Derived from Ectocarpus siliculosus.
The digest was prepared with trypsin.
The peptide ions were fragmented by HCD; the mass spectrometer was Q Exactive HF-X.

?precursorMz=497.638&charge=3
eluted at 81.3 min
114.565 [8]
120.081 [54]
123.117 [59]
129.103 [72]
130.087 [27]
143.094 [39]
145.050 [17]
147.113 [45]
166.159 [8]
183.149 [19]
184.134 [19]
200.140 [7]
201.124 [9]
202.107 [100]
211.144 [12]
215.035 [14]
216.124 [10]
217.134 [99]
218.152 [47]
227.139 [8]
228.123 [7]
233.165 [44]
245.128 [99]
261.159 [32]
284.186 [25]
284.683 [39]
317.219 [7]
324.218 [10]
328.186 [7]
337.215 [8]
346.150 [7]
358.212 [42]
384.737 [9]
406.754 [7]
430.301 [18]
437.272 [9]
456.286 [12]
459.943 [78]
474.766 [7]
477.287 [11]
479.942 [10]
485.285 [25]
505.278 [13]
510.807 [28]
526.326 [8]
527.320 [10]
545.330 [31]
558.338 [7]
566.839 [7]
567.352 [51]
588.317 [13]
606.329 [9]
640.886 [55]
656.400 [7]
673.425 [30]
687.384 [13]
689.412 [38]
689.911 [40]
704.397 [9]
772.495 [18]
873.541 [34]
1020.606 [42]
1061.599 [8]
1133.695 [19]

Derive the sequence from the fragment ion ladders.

The precursor's neutral mass is 1489.892 Da, given m/z 497.638 and charge 3+.

y series read C-terminus first; origin at water plus a proton (19.018):
y1 147.113: +128.095 = K
y2 218.152: +71.039 = A
y3 317.219: +99.067 = V
y4 430.301: +113.082 = L/I
y5 545.330: +115.029 = D
y6 673.425: +128.095 = K
y7 772.495: +99.070 = V
y8 873.541: +101.046 = T
y9 1020.606: +147.065 = F
y10 1133.695: +113.089 = L/I
MH+ minus the last y ion: 357.20 = residues left unassigned

b fragments, read from the N-terminus, starting with one proton (1.007):
b2 211.144: +210.137 = a gap that could be L/I + P
b3 358.212: +147.068 = F
b ion 1061.599: +703.387 = residues left unassigned

The steps fix [210.137 Da]FLFTVKDLVAK, where a mass stands for residues that they leave open. Each L may be isoleucine.

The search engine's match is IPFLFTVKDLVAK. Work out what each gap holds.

210.137 = IP (calculated 210.137)
The whole peptide comes to 1489.891 Da, against 1489.892 measured.

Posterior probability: 0.99
Labelled peaks:
217.134	internal-PF-28
245.128	internal-PF
459.943	y12^3
129.103	y1-18
640.886	y11^2
120.081	imm F
567.352	y10^2
218.152	y2
147.113	y1
233.165	internal-FL-28
358.212	b3
1020.606	y9
689.911	y12^2 13C
689.412	y12^2
873.541	y8
261.159	internal-FL
545.330	y5
673.425	y6
510.807	y9^2
130.087	y1-17
183.149	a2
1133.695	y10
430.301	y4
772.495	y7
505.278	internal-PFLF
211.144	b2
527.320	y5-18
437.272	y8^2
201.124	y2-17
606.329	internal-PFLFT
1061.599	b9
337.215	y6^2
200.140	y2-18
317.219	y3
558.338	y10-18^2
328.186	internal-DLV
656.400	y6-17